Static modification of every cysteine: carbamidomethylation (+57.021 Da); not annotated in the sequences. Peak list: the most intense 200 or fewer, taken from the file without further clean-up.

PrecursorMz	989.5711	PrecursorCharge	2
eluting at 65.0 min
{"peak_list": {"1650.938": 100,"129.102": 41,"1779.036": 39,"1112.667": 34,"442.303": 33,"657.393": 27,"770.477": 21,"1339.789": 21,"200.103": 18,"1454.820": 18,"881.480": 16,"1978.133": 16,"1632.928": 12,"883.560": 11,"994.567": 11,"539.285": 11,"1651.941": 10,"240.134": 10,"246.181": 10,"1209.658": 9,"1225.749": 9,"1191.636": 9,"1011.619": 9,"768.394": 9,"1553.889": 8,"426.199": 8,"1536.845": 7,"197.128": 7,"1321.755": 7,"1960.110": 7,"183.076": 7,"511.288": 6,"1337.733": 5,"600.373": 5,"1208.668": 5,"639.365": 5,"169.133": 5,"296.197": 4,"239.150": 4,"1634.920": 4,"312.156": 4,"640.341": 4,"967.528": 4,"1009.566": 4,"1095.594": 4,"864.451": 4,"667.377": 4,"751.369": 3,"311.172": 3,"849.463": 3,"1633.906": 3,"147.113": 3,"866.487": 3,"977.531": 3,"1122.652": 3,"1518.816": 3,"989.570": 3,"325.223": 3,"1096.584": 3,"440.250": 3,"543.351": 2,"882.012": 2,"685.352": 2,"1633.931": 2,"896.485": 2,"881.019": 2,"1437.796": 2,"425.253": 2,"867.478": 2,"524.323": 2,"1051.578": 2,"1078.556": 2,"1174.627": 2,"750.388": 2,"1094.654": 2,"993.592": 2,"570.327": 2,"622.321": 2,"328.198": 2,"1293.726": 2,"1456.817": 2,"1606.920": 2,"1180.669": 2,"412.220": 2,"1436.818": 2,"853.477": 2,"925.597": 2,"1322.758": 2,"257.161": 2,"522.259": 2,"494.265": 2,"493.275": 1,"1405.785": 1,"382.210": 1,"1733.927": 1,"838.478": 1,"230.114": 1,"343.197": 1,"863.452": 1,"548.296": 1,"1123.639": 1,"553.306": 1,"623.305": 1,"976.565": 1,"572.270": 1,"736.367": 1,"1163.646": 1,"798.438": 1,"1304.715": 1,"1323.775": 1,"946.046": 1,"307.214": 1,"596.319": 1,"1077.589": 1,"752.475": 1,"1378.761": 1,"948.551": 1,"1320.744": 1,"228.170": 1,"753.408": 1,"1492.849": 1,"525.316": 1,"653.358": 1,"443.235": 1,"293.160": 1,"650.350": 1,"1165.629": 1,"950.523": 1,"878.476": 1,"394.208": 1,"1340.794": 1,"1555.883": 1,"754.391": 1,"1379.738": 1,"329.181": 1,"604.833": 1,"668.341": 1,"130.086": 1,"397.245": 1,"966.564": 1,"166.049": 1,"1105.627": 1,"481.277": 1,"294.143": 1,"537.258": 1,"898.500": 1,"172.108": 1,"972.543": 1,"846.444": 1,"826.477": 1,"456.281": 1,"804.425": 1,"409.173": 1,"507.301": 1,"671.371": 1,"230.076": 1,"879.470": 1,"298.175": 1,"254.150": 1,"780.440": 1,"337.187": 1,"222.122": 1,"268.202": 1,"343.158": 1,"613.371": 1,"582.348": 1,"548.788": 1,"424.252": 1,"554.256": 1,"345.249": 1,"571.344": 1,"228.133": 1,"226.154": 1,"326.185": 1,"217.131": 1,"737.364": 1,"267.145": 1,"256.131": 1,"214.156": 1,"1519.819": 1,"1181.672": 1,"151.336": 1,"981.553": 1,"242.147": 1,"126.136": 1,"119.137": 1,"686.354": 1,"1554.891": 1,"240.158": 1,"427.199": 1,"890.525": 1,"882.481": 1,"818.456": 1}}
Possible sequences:
- AQKPVDNITQIIGGTPVVK (confidence 0.99)
Monoisotopic mass: 1977.1259 Da
Precursor error: +0.9 ppm
Bonds covered: 17 of 18
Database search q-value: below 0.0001
Protein: Cysteine synthase (cysK, P63870)
Residues: 2-20
Protein's organism: Staphylococcus aureus
Labelled peaks: 147.113 is y1 | 246.181 is y2 | 345.249 is y3 | 442.303 is y4 | 543.351 is y5 | 600.373 is y6 | 657.393 is y7 | 770.477 is y8 | 883.560 is y9 | 1011.619 is y10 | 1112.667 is y11 | 1225.749 is y12 | 613.371 is y12^2+ | 1339.789 is y13 | 1454.820 is y14 | 1553.889 is y15 | 1650.938 is y16 | 1779.036 is y17 | 200.103 is b2 | 328.198 is b3 | 425.253 is b4 | 524.323 is b5 | 967.528 is b9 | 1095.594 is b10 | 548.296 is b10^2+ | 1208.668 is b11 | 604.833 is b11^2+ | 1321.755 is b12 | 1378.761 is b13 | 1536.845 is b15 | 1633.906 is b16 | 129.102 is y1-H2O | 130.086 is y1-NH3 | 228.170 is y2-H2O | 752.475 is y8-H2O | 1094.654 is y11-H2O | 1436.818 is y14-H2O | 1437.796 is y14-NH3 | 1632.928 is y16-H2O | 881.019 is y17-H2O^2+ | 183.076 is b2-NH3 | 311.172 is b3-NH3 | 507.301 is b5-NH3 | 622.321 is b6-NH3 | 736.367 is b7-NH3 | 1078.556 is b10-NH3 | 539.285 is b10-H2O^2+ | 1191.636 is b11-NH3 | 596.319 is b11-NH3^2+ | 1304.715 is b12-NH3 | 1518.816 is b15-H2O | 172.108 is a2 | 1180.669 is a11 | 989.570 is precursor^2+ | 1978.133 is precursor | 169.133 is PV-CO internal | 197.128 is PV internal | 226.154 is KP internal | 228.133 is NI internal | 230.076 is DN internal | 230.114 is TQ internal | 256.131 is GTP internal | 257.161 is QK internal | 296.197 is PVV internal | 298.175 is TPV internal | 312.156 is PVD internal | 325.223 is KPV internal | 329.181 is NIT internal | 343.197 is ITQ internal | 397.245 is TPVV internal | 426.199 is PVDN internal | 440.250 is KPVD internal | 456.281 is ITQI internal | 427.199 is PVDN internal isotope | 737.364 is b7-NH3 isotope | 1181.672 is a11 isotope | 1322.758 is b12 isotope | 1340.794 is y13 isotope | 1519.819 is b15-H2O isotope | 1554.891 is y15 isotope | 1633.931 is y16-H2O isotope | 1634.920 is b16 isotope | 1651.941 is y16 isotope

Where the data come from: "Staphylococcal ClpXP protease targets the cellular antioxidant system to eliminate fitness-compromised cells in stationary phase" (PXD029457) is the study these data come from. The biological material was derived from Staphylococcus aureus. Proteolysis: trypsin. Data acquired on Orbitrap Fusion Lumos.